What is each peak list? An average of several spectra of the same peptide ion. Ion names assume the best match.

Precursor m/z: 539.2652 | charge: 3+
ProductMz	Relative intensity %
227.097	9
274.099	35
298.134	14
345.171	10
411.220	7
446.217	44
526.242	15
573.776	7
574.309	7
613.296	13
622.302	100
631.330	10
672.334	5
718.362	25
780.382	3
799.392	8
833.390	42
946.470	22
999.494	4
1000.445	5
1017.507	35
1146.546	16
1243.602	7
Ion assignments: 446.217 = y4 | 574.309 = y5 +K | 631.330 = y6 +G | 718.362 = y7 +S | 833.390 = y8 +D | 946.470 = y9 +L | 1017.507 = y10 +A | 1146.546 = y11 +E | 573.776 = y11 2+ | 1243.602 = y12 +P | 622.302 = y12 2+ | 274.099 = b3 +SAD | 999.494 = y10-H2O | 613.296 = y12-H2O 2+ | 227.097 = PE internal | 298.134 = PEA internal | 411.220 = PEAL internal | 526.242 = PEALD internal
Peptide candidates:
1. SADVPEALDSGKPSDK	0.99
Modifications: none
Molecular formula: C67H110N18O28
Explained intensity: 93%
Cleavages seen: 10 of 15
Residues whose order the peaks leave open: S1-D3, P13-K16

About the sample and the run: The biological source of the sample is Zea mays. Method used for fragmentation: CID.